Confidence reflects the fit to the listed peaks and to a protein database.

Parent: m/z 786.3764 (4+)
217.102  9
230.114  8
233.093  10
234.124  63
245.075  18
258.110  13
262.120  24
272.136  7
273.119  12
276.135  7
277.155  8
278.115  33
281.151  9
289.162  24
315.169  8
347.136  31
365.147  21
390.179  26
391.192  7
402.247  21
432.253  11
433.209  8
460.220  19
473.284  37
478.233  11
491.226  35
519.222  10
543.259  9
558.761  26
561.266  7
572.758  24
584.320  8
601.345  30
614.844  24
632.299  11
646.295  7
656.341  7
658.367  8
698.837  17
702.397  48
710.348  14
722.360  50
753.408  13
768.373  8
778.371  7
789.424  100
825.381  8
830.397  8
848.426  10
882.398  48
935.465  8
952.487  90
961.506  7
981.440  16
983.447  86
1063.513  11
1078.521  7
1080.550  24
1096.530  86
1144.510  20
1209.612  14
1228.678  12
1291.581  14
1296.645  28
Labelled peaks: 234.124 is a2+ | 262.120 is b2+ | 272.136 is y2-NH3+ | 273.119 is int(SNA) | 289.162 is y2+ | 315.169 is int(LSN) | 390.179 is b3+ | 402.247 is y3+ | 473.284 is y4+ | 491.226 is a4+ | 519.222 is b4+ | 584.320 is y5-NH3+ | 601.345 is y5+ | 702.397 is y6+ | 789.424 is y7+ | 935.465 is y8-NH3+ | 952.487 is y8+ | 1063.513 is y9-NH3+ | 1080.550 is y9+
ID: NFQEGTYLDNAHSSLLSNAQYSTQAINR (90%)
Calculated mass: 3141.4752 Da; Error: +0.4 ppm; Backbone bonds with an ion: 11 of 27; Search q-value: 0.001; Protein match: Uncharacterized protein (A0A8R2M5H8); Residues: 115-142; Protein's organism: Bombyx mori; Residues the ladder does not order: N1-F2, G5-A19, N27-R28

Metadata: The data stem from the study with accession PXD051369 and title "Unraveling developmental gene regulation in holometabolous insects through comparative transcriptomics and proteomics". Species of origin: Bombyx mori. The sample: material: whole animal; time: pupa, day 3 post-pupation; stage: pupa. The protease used was trypsin. Acquisition: HCD on Orbitrap Exploris 480.